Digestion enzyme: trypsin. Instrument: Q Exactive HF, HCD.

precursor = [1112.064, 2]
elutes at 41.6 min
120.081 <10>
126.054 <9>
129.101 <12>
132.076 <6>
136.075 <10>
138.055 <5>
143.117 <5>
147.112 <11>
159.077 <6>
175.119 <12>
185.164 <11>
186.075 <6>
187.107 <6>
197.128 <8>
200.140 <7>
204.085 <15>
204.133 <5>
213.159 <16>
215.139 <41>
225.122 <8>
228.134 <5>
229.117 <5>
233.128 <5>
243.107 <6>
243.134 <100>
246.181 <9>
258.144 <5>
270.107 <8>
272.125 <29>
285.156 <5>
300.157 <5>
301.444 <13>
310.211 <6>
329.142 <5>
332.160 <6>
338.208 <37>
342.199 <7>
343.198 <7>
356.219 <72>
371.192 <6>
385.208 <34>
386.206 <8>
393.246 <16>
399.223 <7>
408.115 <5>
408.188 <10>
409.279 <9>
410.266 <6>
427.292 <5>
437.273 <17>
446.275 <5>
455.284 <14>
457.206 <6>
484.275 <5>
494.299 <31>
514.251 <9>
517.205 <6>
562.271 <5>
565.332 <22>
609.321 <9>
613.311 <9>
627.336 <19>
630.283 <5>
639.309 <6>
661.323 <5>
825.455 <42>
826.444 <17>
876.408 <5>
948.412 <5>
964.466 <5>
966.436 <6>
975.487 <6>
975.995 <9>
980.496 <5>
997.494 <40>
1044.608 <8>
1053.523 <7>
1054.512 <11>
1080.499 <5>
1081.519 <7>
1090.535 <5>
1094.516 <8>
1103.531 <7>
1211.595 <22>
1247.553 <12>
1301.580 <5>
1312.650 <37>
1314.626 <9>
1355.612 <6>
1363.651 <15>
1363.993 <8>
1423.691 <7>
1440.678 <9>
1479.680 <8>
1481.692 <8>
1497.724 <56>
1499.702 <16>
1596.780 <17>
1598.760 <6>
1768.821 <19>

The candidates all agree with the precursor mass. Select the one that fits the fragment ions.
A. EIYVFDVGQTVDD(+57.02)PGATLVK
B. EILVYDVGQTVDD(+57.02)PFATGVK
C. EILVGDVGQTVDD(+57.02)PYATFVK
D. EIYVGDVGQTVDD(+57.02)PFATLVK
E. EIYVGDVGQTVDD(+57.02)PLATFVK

EILVGDVGQTVDD(+57.02)PYATFVK, option C.

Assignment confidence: 85%
Annotated peaks: 147.112 [y1]; 246.181 [y2]; 393.246 [y3]; 494.299 [y4]; 565.332 [y5]; 825.455 [y7]; 997.494 [y8]; 1211.595 [y10]; 1312.650 [y11]; 1440.678 [y12]; 1497.724 [y13]; 1596.780 [y14]; 1768.821 [y16]; 243.134 [b2]; 356.219 [b3]; 455.284 [b4]; 627.336 [b6]; 129.101 [y1-18]; 1094.516 [y9-18]; 1423.691 [y12-17]; 876.408 [y16-17(2+)]; 225.122 [b2-18]; 338.208 [b3-18]; 437.273 [b4-18]; 609.321 [b6-18]; 215.139 [a2]; 427.292 [a4]; 1103.531 [p-17(2+)]; 185.164 [internal-LV-28]; 213.159 [internal-LV]; 270.107 [internal-D(+57.02)P]; 272.125 [internal-VGD]; 285.156 [internal-VGQ]; 329.142 [internal-GDVG]; 332.160 [internal-PYA]; 371.192 [internal-VGDV]; 385.208 [internal-LVGD]; 120.081 [F immonium]; 136.075 [Y immonium]